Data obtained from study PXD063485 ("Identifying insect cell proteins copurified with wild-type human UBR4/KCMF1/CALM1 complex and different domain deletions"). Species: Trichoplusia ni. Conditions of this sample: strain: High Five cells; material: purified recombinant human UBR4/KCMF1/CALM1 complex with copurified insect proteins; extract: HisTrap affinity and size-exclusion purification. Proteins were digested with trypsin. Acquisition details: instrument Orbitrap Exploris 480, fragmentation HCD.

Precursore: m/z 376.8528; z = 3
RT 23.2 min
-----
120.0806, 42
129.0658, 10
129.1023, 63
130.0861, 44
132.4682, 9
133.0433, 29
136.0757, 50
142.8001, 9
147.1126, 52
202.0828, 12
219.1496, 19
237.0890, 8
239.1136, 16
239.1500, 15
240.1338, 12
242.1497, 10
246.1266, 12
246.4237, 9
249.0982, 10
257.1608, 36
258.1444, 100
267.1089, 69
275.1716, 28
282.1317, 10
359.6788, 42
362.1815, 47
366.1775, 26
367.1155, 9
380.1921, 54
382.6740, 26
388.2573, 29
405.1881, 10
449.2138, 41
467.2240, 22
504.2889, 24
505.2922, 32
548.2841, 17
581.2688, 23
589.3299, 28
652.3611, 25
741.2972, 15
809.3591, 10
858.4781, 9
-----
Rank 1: HELSNC[Carbamidomethyl]IQK, probability 99%
Mods: carbamidomethylation on C6; Molecular formula: C46H77N15O16S; Matched intensity: 65%; Bond coverage: 7 of 8; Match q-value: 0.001; Protein match: Uncharacterized protein LOC113498898 isoform X1 (LOC113498898, A0A7E5W2X2); Observed mass: 1127.537 Da; Order not shown by the fragments: H1-E2
Identified fragments: 147.11 -> y1; 275.17 -> y2; 388.26 -> y3; 548.28 -> y4; 267.11 -> b2; 380.19 -> b3; 467.22 -> b4; 581.27 -> b5; 741.30 -> b6; 129.10 -> y1-H2O; 130.09 -> y1-NH3; 257.16 -> y2-H2O; 258.14 -> y2-NH3; 366.18 -> y6-H2O^2+; 249.10 -> b2-H2O; 362.18 -> b3-H2O; 449.21 -> b4-H2O; 282.13 -> b5-H2O^2+; 239.11 -> a2; 202.08 -> internal SN; 242.15 -> internal IQ; 133.04 -> Imm-C(cam)